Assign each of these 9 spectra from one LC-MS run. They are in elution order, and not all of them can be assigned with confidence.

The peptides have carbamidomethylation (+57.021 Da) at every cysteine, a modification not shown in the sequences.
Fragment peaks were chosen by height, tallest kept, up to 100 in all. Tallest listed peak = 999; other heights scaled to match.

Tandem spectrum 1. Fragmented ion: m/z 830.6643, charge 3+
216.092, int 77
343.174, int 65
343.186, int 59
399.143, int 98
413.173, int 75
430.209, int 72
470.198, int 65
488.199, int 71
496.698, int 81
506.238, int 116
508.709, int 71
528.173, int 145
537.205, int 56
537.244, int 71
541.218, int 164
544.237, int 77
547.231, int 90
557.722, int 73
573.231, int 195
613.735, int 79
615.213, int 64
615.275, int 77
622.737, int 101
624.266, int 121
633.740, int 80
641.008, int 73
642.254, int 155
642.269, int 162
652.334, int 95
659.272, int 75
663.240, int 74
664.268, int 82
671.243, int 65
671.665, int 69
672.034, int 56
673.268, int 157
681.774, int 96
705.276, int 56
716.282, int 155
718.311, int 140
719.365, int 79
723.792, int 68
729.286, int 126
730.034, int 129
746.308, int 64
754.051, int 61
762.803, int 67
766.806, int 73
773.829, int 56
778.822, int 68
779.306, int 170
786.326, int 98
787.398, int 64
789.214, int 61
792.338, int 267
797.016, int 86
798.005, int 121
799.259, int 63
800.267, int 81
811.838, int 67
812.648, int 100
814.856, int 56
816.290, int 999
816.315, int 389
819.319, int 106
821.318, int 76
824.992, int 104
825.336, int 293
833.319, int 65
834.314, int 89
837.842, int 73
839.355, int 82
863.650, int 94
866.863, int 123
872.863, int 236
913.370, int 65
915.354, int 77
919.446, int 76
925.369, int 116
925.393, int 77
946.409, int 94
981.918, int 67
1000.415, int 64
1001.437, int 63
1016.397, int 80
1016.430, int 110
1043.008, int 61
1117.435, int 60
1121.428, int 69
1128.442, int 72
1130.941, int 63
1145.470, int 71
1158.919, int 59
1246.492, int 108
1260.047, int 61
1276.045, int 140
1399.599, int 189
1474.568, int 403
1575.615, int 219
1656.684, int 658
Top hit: THCAATPSSSEDTETVSNSS[+79.9663]EGR
Confidence: 85%
Could also be: THCAATPSSSEDTETVSNS[+79.9663]SEGR [15%]
Positional isomers that this scan does not fully resolve.
PTMs: phosphorylation on S20 | Share of listed intensity explained: 45% | Residues whose order the peaks leave open: T1-C3, P7-S9, E11-D12, S17-N18, S20-R23
Fragment ions (top candidate): 528.17 is y4, 615.21 is y5 +S, 816.29 is y7 +SN, 915.35 is y8 +V, 1016.40 is y9 +T, 508.71 is y9(2+), 573.23 is y10(2+) +E, 1246.49 is y11 +T, 399.14 is b3 +THC, 541.22 is b5 +AA, 642.27 is b6 +T, 913.37 is b9 +PSS, 1000.42 is b10 +S, 622.74 is b12(2+) +ED, 673.27 is b13(2+) +T, 1474.57 is b14 +E, 1575.62 is b15 +T, 837.84 is b16(2+) +V, 981.92 is b19(2+) +SNS, 343.17 is y3-18, 430.21 is y4-98, 718.31 is y7-98, 799.26 is y7-17, 1128.44 is y10-17, 1117.44 is y21-18(2+), 624.27 is b6-18, 613.74 is b12-18(2+), 664.27 is b13-18(2+), 779.31 is b15-18(2+), 1656.68 is b16-18, 1121.43 is b21-17(2+), 798.01 is prec-98(3+), 824.99 is prec-17(3+), 488.20 is int(PSSSE)

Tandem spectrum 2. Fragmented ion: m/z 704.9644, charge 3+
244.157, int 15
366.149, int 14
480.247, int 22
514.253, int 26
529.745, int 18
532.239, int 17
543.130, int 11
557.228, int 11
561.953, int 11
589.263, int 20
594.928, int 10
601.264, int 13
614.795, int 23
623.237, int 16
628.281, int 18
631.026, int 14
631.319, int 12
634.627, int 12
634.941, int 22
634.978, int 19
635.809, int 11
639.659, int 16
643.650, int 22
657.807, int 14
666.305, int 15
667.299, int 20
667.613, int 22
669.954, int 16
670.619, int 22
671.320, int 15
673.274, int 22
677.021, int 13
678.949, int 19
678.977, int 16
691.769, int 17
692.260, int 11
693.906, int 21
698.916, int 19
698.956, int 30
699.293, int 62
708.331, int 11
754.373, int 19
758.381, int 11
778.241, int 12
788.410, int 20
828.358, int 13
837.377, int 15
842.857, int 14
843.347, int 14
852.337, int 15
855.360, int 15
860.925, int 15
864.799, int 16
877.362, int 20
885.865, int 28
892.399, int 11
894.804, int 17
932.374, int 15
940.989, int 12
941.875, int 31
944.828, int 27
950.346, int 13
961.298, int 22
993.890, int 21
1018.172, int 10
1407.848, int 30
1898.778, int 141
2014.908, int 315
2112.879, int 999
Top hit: DVQSSLTHSSRDSY[+79.9663]RS[+79.9663]K
Confidence: 15%
Could also be: DVQSSLTHSSRDS[+79.9663]Y[+79.9663]RSK [10%]; DVQSSLTHS[+79.9663]SRDSY[+79.9663]RSK [10%]; DVQSSLTHSS[+79.9663]RDSY[+79.9663]RSK [10%]
Positional isomers that this scan does not fully resolve.
Fragment ions (top candidate): 623.24 is y9(2+), 691.77 is y10(2+) +H, 885.87 is y14(2+), 1898.78 is y15 +Q, 877.36 is y14-17(2+), 698.96 is prec-18(3+), 699.29 is prec-17(3+), 2112.88 is prec

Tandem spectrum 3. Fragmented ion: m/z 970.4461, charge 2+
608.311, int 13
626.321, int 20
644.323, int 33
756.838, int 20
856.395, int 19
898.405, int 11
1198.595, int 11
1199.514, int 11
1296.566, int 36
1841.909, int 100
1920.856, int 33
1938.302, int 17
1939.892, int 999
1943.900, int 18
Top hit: VETVSQPSES[+79.9663]PKDTIDK
Confidence: 35%
Could also be: VETVSQPSESPKDT[+79.9663]IDK [15%]; VETVSQPS[+79.9663]ESPKDTIDK [10%]
Positional isomers that this scan does not fully resolve.
Fragment ions (top candidate): 1199.51 is y10, 1296.57 is y11 +P, 856.40 is y15(2+), 644.32 is b6, 1198.60 is y11-98, 626.32 is b6-18, 1939.89 is prec

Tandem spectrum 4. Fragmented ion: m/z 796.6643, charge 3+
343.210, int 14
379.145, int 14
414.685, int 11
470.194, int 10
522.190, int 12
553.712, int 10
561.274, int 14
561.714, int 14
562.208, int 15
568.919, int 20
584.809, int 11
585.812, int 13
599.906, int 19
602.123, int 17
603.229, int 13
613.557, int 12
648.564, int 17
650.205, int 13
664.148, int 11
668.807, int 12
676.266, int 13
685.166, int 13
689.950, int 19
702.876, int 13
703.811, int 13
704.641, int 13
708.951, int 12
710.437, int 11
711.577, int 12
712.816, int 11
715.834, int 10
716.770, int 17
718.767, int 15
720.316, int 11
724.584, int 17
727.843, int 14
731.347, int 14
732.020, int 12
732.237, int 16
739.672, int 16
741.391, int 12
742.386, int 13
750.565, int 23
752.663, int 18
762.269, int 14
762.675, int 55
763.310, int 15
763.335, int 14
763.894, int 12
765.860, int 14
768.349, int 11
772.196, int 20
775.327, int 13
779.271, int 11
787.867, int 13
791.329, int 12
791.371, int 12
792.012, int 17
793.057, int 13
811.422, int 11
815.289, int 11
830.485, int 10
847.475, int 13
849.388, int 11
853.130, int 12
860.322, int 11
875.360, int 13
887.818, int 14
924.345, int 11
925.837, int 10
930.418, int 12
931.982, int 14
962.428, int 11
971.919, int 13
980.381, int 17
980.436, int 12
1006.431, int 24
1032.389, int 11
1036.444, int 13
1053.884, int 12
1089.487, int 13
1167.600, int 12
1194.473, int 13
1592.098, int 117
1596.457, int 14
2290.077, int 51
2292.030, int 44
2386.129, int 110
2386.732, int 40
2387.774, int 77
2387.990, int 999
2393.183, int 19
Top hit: AFCSHRS[+79.9663]NT[+79.9663]PESIAETPPAR
Confidence: 60%
Could also be: AFCS[+79.9663]HRSNT[+79.9663]PESIAETPPAR [25%]; AFCS[+79.9663]HRS[+79.9663]NTPESIAETPPAR [5%]
Positional isomers that this scan does not fully resolve.
Fragment ions (top candidate): 343.21 is y3 +PAR, 741.39 is y7, 1167.60 is y11, 379.15 is b3 +AFC, 603.23 is b5 +SH, 924.35 is b15(2+), 414.69 is b7-98(2+), 562.21 is b9-98(2+), 875.36 is b15-98(2+), 2387.99 is prec

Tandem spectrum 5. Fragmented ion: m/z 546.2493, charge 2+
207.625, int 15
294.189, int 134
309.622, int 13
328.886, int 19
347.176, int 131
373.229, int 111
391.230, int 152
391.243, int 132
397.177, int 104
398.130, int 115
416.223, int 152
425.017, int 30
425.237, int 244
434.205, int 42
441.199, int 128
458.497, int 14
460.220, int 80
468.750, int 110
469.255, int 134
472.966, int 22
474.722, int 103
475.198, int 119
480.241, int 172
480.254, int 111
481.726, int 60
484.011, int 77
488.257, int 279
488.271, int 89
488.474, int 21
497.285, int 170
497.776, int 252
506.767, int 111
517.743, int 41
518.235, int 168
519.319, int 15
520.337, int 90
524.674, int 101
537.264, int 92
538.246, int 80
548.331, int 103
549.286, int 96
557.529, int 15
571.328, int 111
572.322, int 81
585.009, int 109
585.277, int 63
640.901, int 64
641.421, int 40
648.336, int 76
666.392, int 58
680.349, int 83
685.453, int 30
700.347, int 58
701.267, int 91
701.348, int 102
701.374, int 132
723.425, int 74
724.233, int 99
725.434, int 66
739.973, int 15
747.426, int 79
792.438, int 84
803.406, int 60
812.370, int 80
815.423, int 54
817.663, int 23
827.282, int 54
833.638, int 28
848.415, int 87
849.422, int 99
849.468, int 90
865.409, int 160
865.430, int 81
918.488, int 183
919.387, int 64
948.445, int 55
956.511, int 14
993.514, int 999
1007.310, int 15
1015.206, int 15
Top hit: GSGS[+79.9663]GFKPFK
Confidence: 85%
PTMs: phosphorylation on S4 | Share of listed intensity explained: 14% | Residues whose order the peaks leave open: S2-S4, P8-K10
Fragment ions: 391.23 is y3 +PFK, 519.32 is y4 +K, 666.39 is y5 +F, 723.43 is y6 +G, 517.74 is y9(2+) +SGS[+79.9663], 701.27 is b7, 792.44 is y7-98, 849.47 is y8-98, 425.24 is y8-98(2+), 468.75 is y9-98(2+), 475.20 is b6-98, 700.35 is b8-98

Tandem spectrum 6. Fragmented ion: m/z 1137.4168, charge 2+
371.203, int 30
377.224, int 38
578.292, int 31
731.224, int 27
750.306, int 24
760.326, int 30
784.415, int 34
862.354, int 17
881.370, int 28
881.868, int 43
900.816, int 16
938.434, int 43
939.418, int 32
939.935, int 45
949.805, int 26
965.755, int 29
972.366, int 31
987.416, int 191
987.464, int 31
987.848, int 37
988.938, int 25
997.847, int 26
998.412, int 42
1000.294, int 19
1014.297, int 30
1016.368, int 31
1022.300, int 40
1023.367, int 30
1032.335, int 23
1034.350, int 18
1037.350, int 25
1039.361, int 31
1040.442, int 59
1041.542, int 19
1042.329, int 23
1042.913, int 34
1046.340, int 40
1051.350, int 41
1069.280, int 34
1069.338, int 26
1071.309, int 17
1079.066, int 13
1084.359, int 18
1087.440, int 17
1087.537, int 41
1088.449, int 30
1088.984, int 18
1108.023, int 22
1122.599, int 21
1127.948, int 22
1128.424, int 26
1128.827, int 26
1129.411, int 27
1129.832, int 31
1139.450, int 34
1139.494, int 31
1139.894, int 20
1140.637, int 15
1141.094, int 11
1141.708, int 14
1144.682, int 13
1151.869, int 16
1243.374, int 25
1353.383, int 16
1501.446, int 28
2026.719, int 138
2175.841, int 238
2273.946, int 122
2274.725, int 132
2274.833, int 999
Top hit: RVDS[+79.9663]DSDS[+79.9663]DSEDDINSVMK
Confidence: 25%
Could also be: RVDSDS[+79.9663]DS[+79.9663]DSEDDINSVMK [25%]; RVDS[+79.9663]DS[+79.9663]DSDSEDDINSVMK [15%]; RVDS[+79.9663]DSDSDS[+79.9663]EDDINSVMK [10%]
Positional isomers that this scan does not fully resolve.
Fragment ions (top candidate): 377.22 is y3 +VMK, 578.29 is y5 +NS, 371.20 is b3 +RVD, 1022.30 is b8, 1353.38 is b11 +DSE, 1128.42 is prec-18(2+)

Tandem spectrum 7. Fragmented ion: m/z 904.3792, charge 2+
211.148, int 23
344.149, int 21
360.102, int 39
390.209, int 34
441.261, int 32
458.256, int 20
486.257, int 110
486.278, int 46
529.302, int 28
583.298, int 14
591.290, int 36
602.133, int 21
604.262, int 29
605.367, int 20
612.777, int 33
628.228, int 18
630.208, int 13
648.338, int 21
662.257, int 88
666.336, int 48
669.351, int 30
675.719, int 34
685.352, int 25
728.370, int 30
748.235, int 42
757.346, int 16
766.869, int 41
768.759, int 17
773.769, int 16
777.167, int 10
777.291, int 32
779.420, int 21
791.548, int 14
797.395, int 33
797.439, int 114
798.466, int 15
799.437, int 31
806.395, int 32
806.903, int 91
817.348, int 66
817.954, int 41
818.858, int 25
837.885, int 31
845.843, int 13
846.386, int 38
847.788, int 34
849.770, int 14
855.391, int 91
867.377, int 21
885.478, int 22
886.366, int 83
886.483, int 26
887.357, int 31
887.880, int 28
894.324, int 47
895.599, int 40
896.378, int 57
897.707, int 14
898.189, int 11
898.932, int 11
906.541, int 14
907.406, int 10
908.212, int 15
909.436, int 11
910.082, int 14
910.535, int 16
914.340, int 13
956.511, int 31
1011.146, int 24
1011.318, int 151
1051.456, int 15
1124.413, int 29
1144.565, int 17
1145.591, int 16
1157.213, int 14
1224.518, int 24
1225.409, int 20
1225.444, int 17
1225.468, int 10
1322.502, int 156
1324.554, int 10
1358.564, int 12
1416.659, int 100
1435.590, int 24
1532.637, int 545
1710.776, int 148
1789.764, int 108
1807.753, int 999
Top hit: SSTPLPTISS[+79.9663]S[+79.9663]AENTR
Confidence: 40%
Could also be: SSTPLPTIS[+79.9663]SS[+79.9663]AENTR [30%]; SSTPLPTIS[+79.9663]S[+79.9663]SAENTR [25%]
Positional isomers that this scan does not fully resolve.
Fragment ions (top candidate): 390.21 is y3 +NTR, 1011.32 is y8, 1124.41 is y9 +I, 1225.44 is y10 +T, 1322.50 is y11 +P, 1435.59 is y12 +L, 1532.64 is y13 +P, 817.35 is y14(2+) +T, 486.26 is b5, 797.44 is b8 +PTI, 1051.46 is b10 +SS[+79.9663], 1224.52 is y11-98, 666.34 is b7-18, 779.42 is b8-18, 855.39 is prec-98(2+), 1807.75 is prec

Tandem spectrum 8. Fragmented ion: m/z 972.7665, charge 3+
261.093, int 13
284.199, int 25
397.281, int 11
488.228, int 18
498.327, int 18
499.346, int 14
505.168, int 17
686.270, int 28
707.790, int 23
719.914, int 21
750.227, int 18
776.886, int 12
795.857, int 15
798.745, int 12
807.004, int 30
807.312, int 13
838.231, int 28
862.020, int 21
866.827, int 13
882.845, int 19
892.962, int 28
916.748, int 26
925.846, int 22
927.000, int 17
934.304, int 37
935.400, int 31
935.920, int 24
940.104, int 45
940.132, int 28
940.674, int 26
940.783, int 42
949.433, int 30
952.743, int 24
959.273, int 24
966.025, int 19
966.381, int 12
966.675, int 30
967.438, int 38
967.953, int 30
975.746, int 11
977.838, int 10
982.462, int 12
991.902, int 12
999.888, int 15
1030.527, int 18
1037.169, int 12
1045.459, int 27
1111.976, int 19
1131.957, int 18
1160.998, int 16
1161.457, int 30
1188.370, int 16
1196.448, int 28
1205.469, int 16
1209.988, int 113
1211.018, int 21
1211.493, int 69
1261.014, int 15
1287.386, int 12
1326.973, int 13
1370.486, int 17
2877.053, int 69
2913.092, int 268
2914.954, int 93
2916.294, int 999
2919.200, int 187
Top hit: LLGLTPPEGGAGDRSEEEAS[+79.9663]STEKPT[+79.9663]K
Confidence: 10%
Could also be: LLGLTPPEGGAGDRSEEEASS[+79.9663]TEKPT[+79.9663]K [10%]; LLGLTPPEGGAGDRSEEEAS[+79.9663]S[+79.9663]TEKPTK [5%]; LLGLTPPEGGAGDRS[+79.9663]EEEASSTEKPT[+79.9663]K [5%]
Positional isomers that this scan does not fully resolve.
Fragment ions (top candidate): 1161.46 is y21(2+), 1209.99 is y22(2+) +P, 284.20 is b3 +LLG, 397.28 is b4 +L, 498.33 is b5 +T, 1161.00 is y22-98(2+), 940.10 is prec-98(3+), 2916.29 is prec

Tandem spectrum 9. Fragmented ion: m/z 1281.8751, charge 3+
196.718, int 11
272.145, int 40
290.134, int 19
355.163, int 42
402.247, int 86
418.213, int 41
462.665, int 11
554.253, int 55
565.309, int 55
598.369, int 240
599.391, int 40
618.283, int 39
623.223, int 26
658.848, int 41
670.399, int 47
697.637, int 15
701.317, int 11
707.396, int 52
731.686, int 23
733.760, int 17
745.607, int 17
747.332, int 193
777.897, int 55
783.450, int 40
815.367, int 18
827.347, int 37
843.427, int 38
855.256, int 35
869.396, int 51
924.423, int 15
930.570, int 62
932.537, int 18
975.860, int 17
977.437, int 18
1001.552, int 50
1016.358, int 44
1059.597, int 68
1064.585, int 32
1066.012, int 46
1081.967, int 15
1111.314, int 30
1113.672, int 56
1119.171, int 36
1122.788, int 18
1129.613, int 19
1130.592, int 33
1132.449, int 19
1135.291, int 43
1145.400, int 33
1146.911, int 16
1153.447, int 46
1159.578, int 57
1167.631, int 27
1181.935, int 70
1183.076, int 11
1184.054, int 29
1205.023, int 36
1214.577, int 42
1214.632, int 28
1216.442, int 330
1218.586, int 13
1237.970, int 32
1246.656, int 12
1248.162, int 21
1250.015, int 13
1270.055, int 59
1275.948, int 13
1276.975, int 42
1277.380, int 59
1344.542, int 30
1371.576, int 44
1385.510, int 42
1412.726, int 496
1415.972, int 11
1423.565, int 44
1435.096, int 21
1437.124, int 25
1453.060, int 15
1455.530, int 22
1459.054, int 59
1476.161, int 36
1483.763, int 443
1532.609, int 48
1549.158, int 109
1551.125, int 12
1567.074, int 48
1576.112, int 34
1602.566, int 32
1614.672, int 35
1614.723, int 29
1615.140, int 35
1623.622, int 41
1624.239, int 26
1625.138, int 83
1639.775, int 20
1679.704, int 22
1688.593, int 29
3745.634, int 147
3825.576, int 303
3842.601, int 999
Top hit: GVNFAEEPMQS[+79.9663]DSEDGEEEEAAPADAGAFNAPVINR
Confidence: 75%
Could also be: GVNFAEEPMQSDS[+79.9663]EDGEEEEAAPADAGAFNAPVINR [15%]
Positional isomers that this scan does not fully resolve.
Fragment ions (top candidate): 402.25 is y3 +INR, 598.37 is y5 +PV, 783.45 is y7 +NA, 1001.55 is y9 +AF, 1129.61 is y11 +AG, 565.31 is y11(2+), 1412.73 is y14 +PAD, 1483.76 is y15 +A, 777.90 is y16(2+) +A, 1435.10 is y27(2+), 1549.16 is y29(2+) +PM, 418.21 is b4, 618.28 is b6 +AE, 747.33 is b7 +E, 1385.51 is b12, 1455.53 is b13-17, 355.16 is int(APAD)

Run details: Sample from Homo sapiens. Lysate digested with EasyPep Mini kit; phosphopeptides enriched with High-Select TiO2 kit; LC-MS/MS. Experimental condition: strain: HEK293T; material: cell lysate; extract: TiO2 phosphopeptide enrichment; genotype: GFP only (control). Proteins were digested with trypsin.